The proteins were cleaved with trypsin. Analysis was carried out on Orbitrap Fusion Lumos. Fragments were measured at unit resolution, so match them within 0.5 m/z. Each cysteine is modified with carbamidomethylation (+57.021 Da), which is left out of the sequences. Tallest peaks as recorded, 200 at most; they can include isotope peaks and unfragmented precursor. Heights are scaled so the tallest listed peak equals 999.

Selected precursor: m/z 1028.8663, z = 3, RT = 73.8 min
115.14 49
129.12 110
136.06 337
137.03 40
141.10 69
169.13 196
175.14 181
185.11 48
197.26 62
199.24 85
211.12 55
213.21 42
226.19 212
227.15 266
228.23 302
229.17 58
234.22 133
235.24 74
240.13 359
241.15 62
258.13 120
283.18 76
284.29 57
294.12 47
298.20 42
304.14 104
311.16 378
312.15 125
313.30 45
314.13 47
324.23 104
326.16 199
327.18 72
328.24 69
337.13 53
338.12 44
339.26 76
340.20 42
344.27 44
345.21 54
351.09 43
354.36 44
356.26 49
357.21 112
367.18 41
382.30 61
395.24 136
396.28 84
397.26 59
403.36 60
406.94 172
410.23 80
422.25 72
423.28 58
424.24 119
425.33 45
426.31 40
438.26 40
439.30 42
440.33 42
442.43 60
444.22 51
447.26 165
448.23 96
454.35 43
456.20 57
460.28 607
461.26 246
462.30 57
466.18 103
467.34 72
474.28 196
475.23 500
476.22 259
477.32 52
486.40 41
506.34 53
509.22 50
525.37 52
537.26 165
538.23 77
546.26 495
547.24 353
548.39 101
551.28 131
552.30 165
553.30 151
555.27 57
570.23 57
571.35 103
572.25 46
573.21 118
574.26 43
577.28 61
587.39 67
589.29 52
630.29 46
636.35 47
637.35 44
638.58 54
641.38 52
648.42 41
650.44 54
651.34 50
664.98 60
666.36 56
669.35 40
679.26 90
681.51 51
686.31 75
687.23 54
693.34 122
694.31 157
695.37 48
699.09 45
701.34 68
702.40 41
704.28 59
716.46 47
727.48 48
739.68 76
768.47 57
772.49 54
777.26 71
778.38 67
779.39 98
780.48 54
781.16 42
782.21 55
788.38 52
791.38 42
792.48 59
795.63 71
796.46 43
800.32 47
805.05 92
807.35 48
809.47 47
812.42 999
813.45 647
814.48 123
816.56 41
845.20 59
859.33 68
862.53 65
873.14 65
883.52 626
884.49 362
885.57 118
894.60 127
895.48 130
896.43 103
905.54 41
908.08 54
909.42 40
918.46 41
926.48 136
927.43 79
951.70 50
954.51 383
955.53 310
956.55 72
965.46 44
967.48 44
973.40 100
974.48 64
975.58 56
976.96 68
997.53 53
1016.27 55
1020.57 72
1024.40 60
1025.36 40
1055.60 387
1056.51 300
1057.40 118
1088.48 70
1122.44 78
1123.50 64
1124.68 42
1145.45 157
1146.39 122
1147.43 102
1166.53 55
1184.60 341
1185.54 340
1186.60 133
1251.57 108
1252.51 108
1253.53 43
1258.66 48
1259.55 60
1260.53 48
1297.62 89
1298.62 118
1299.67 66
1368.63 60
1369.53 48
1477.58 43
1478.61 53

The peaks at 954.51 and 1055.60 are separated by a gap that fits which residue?
With a residue mass of 101.05, threonine (T) matches the gap of 101.09.

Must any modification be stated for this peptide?
No reportable modification.

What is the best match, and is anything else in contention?
VQESEKPQPVEPEPAAAIETAAPQIAVER
Est. probability: 99%

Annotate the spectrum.
y7 = 812.42 | y7+i = 813.45 | y8 = 883.52 | y10 = 1055.60 | y9 = 954.51 | y8+i = 884.49 | y11 = 1184.60 | b2 = 228.23 | y10+i = 1056.51 | y4 = 474.28 | y1 = 175.14 | y7^2 = 406.94 | b8 = 926.48 | b17^2 = 894.60 | b5 = 573.21 | b3 = 357.21 | b11 = 1251.57 | y2 = 304.14 | b8+i = 927.43 | b6 = 701.34 | y5 = 587.39 | b5-18 = 555.27 | b2-17 = 211.12 | b4 = 444.22 | b5+i = 574.26 | b6+i = 702.40

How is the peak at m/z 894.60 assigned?
It is b17^2 at m/z 894.60: the first 17 residues (VQESEKPQPVEPEPAAA), charge 2+.

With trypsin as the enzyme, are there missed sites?
It has none.